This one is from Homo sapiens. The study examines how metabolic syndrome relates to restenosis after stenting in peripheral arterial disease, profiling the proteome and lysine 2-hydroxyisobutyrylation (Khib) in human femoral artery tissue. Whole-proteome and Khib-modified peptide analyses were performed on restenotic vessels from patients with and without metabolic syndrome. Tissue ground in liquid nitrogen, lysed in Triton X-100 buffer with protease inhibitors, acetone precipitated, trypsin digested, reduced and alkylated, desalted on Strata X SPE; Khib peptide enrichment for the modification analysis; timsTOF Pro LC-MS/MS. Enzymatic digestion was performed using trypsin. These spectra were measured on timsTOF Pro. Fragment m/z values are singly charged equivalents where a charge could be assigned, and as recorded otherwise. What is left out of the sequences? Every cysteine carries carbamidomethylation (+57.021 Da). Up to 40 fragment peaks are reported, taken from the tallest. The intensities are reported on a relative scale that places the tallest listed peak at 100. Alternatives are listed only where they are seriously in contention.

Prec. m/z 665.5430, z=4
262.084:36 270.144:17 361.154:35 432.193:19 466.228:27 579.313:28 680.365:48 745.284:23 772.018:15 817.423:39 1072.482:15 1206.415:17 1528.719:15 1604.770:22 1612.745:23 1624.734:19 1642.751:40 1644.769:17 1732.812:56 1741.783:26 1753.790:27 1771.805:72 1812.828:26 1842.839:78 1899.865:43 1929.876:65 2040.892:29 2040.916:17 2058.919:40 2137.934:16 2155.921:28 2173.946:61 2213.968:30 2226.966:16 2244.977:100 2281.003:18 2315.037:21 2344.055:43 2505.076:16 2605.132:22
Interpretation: TCVADESAENCDK[Hex]SLHTLFGDK
ID confidence: 30%
Other candidates: none
Fragment annotation:
262.084 → b2
361.154 → b3
432.193 → b4
466.228 → y4
579.313 → y5
680.365 → y6
745.284 → b7-H2O
817.423 → y7
2281.003 → y19-H2O